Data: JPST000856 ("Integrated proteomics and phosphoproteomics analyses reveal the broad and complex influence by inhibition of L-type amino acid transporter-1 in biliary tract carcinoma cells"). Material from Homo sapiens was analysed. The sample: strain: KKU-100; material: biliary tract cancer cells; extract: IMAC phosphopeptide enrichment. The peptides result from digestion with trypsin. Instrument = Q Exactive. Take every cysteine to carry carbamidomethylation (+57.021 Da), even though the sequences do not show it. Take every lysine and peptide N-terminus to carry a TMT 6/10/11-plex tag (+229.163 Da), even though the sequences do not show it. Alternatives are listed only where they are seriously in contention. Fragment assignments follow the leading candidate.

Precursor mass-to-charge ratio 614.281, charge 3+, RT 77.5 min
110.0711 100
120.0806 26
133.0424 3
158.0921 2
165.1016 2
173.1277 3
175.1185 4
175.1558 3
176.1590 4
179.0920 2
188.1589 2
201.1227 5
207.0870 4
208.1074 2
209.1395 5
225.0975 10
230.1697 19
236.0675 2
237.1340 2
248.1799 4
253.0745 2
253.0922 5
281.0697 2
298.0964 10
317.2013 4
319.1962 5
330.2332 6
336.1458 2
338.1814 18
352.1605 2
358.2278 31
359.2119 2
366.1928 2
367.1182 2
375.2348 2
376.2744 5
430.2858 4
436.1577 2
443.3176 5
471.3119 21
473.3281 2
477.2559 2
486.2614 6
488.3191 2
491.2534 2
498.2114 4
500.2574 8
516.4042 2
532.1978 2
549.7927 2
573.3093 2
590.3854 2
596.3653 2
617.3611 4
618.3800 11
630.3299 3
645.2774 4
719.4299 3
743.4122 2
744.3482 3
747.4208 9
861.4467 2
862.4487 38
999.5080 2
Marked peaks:
mz,ion
110.0711,H immonium
120.0806,F immonium
133.0424,C(cam) immonium
201.1227,y2-98
209.1395,internal HV-28
225.0975,internal DH-28
230.1697,intact tag
237.1340,internal HV
253.0922,internal DH
298.0964,internal CH
330.2332,a1
338.1814,y3-98
352.1605,internal DHV
358.2278,b1
436.1577,y3
443.3176,a2
471.3119,b2
491.2534,b6-18^2
498.2114,y4-98
500.2574,b6^2
549.7927,b7^2
590.3854,a3
618.3800,b3
645.2774,y5-98
719.4299,a4
744.3482,y6-98
747.4208,b4
862.4487,b5
999.5080,b6
Candidate: QIFEDHVFCHS(ph)L (near certain, 99%)
PTMs: phosphorylation on S11 | Chemical formula: C77[13C]4H119N19[15N]O25PS | Calculated mass: 1839.8218 Da | Share of listed intensity explained: 79% | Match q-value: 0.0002 | Species: Homo sapiens | Neutral mass: 1839.821 Da | Stretches of unproven order: F8-C9, H10-L12